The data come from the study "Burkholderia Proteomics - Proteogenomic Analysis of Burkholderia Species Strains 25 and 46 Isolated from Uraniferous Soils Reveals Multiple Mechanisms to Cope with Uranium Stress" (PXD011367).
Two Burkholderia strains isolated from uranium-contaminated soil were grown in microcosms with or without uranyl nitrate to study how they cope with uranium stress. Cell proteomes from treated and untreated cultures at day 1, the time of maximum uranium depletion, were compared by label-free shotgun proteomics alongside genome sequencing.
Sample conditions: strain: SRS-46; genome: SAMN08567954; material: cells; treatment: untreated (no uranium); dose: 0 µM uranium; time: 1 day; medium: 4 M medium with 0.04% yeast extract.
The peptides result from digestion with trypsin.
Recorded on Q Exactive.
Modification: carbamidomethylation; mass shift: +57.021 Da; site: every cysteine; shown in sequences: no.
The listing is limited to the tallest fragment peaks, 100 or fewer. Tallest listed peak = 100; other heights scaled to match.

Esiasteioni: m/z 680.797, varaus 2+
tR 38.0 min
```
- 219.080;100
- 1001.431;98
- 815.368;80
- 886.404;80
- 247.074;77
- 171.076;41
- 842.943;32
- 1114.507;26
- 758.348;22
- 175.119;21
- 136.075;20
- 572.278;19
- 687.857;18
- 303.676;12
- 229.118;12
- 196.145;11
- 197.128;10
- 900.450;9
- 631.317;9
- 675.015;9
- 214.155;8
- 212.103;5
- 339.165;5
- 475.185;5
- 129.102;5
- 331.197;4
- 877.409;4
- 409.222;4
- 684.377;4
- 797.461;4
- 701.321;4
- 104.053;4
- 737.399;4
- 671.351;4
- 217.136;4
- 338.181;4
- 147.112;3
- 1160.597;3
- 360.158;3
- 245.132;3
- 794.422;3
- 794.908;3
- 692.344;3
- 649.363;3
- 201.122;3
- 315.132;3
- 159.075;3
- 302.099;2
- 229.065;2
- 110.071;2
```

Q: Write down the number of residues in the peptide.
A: The peptide has 12 residues.

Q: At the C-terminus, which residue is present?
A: Arginine, R.

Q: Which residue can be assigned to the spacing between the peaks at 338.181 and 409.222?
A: The match is alanine (A): gap 71.041, residue mass 71.037.

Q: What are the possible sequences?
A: DMLDAGGEYAYR - very high

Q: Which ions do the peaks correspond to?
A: 104.05 immonium M, 136.08 immonium Y, 175.12 y1, 201.12 LD-CO internal, 217.14 ML-CO internal, 219.08 a2, 229.07 b2-H2O, 229.12 LD internal, 245.13 ML internal, 247.07 b2, 338.18 y2, 360.16 b3, 409.22 y3, 475.19 b4, 572.28 y4, 701.32 y5, 758.35 y6, 815.37 y7, 886.40 y8, 1001.43 y9, 1114.51 y10

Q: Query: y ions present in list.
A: y1, y2, y3, y4, y5, y6, y7, y8, y9 and y10.

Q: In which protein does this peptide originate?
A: Glutamate synthase [NADPH] large chain (JAO13_33755, A0A8I1ATF8, Burkholderia cepacia), residues 810 to 821; the same sequence is also encoded elsewhere (other genes: 20).